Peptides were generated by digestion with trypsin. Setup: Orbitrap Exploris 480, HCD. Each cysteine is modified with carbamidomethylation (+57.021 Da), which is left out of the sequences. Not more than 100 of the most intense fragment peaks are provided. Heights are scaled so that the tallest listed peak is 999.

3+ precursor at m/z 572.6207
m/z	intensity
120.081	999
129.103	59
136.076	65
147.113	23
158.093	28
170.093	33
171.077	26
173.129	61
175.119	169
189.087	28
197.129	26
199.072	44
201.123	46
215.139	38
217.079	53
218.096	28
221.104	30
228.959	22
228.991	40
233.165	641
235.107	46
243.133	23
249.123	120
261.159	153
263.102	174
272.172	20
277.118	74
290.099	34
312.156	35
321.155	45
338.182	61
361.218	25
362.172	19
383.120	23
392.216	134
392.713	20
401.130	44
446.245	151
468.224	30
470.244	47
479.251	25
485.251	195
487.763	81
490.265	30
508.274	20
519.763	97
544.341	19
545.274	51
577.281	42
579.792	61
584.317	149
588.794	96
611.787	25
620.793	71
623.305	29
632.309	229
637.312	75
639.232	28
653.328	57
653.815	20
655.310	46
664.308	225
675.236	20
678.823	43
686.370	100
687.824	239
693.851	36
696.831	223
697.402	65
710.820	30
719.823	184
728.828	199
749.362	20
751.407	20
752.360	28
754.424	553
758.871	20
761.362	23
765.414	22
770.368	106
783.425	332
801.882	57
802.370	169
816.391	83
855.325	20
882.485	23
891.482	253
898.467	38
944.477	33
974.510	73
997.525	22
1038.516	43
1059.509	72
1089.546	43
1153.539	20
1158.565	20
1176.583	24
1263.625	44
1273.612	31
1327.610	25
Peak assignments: imm Y at 136.076, y1-NH3+ at 158.093, a2+ at 173.129, y1+ at 175.119, b2+ at 201.123, b3-H2O+ at 312.156, y3+ at 361.218, y4+ at 490.265, y9++ at 579.792, y10++ at 637.312, y5+ at 653.328, y11++ at 693.851, y12-H2O++ at 749.362, y13++ at 801.882, y6+ at 816.391, y7+ at 944.477, y8+ at 1059.509, y9+ at 1158.565, y10+ at 1273.612
Top candidate: LSEIDVDKYYESVR (90%)
Modifications: none
Monoisotopic mass: 1714.8414 Da
Mass error: -0.6 ppm
Explained intensity: 11%
Observed mass: 1714.840 Da
Probable second peptide in the scan: FDVPPELAEK (2+, m/z 572.80): y1+ at 147.113, b2+ at 263.102, b3+ at 362.172, y6+ at 686.370, y7+ at 783.425, y9+ at 997.525